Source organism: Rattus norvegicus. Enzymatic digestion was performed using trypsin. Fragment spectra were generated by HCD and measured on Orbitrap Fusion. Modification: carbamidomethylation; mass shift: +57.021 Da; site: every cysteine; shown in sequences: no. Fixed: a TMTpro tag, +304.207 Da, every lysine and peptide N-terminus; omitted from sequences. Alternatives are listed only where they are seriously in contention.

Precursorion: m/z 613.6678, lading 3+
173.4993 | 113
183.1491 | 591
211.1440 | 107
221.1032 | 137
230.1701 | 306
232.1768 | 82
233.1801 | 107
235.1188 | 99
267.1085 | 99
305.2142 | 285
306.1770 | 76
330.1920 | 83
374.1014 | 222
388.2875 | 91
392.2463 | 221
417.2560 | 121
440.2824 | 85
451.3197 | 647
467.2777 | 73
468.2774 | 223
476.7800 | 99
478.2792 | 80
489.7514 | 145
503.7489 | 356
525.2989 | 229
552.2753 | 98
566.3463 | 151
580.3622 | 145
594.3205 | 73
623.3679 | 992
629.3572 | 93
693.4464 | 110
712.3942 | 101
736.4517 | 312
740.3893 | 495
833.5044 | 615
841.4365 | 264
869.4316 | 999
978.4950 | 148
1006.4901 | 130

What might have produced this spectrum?
YGSQEHPIGDK (confidence 0.99)

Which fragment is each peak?
451.3197,y1
566.3463,y2
623.3679,y3
736.4517,y4
833.5044,y5
417.2560,y5²⁺
468.2774,b1
525.2989,b2
740.3893,b4
869.4316,b5
1006.4901,b6
503.7489,b6²⁺
552.2753,b7²⁺
476.7800,y6-H2O²⁺
594.3205,b3-H2O
440.2824,a1
712.3942,a4
841.4365,a5
978.4950,a6
183.1491,internal PI-CO
211.1440,internal PI
235.1188,internal HP
267.1085,internal EH
305.2142,tag ion

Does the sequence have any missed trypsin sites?
No missed cleavages.

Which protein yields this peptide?
Ras GTPase-activating protein 3 (Rasa3, Q9QYJ2), residues 807 to 817.